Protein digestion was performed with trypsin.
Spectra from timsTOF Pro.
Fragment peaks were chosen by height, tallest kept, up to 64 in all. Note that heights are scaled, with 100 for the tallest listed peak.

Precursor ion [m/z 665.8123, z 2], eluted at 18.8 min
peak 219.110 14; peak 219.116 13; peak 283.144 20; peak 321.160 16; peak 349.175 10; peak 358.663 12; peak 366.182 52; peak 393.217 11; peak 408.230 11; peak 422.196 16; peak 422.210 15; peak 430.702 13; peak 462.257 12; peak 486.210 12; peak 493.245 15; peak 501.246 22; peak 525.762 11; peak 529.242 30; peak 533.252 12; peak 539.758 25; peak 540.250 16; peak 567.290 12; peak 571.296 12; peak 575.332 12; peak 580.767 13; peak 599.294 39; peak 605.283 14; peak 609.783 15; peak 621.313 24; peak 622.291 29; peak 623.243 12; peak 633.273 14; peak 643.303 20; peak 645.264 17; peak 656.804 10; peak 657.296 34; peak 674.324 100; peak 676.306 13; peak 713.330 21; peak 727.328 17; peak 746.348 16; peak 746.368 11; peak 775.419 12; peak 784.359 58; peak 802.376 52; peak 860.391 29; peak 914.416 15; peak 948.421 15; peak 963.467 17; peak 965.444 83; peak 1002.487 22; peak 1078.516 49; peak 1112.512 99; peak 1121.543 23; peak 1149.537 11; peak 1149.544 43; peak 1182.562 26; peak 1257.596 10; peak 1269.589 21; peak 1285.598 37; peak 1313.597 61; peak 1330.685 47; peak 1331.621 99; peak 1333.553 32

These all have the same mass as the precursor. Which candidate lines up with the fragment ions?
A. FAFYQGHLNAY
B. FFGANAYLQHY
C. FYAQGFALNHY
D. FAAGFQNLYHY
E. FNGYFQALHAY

Candidate A: FAFYQGHLNAY. Matches among the b and y ions: 11 for A, 1 for B, 1 for C, 4 for D and 3 for E.

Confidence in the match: 0.99
Assignments: y6 = 674.32 | y7 = 802.38 | y8 = 965.44 | y9 = 1112.51 | b2 = 219.11 | b3 = 366.18 | b4 = 529.24 | b5 = 657.30 | b9 = 1078.52 | b9^2+ = 539.76 | b10 = 1149.54 | y8-17 = 948.42 | a4 = 501.25 | a10 = 1121.54 | parent-18^2+ = 656.80 | int GHLN = 422.21 | int YQGH = 486.21